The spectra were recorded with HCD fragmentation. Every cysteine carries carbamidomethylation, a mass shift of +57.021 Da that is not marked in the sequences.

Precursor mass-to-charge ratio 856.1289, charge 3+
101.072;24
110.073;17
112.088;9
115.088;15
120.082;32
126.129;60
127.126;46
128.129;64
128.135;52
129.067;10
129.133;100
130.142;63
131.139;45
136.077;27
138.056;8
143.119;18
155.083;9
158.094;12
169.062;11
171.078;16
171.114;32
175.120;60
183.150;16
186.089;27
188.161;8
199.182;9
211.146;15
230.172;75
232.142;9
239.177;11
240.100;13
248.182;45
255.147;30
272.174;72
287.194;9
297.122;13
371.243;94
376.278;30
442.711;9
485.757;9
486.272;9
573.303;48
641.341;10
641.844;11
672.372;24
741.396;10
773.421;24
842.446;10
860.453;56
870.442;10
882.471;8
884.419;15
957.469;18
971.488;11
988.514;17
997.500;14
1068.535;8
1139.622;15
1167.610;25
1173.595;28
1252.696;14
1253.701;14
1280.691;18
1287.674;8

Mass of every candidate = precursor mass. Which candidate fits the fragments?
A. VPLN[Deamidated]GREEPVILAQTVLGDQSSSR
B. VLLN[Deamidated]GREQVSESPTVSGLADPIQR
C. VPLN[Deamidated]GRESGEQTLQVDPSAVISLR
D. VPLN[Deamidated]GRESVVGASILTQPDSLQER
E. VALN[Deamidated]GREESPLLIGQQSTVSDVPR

E - VALN[Deamidated]GREESPLLIGQQSTVSDVPR.

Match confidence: very high
Annotated peaks:
ion	m/z
y1 +R	175.120
y2 +P	272.174
y3 +V	371.243
y4 +D	486.272
y5 +S	573.303
y6 +V	672.372
y7 +T	773.421
y8 +S	860.453
y9 +Q	988.514
y11 +GQ	1173.595
b2 +VA	171.114
b7	741.396
b8 +E	870.442
b9 +S	957.469
b11 +PL	1167.610
b12 +L	1280.691
y1-NH3	158.094
y2-NH3	255.147
y8-H2O	842.446
y9-NH3	971.488
y9-H2O++	485.757
a2	143.119
a11	1139.622
a12	1252.696
Q immonium	101.072
R-NH3 immonium	112.088
a12 isotope	1253.701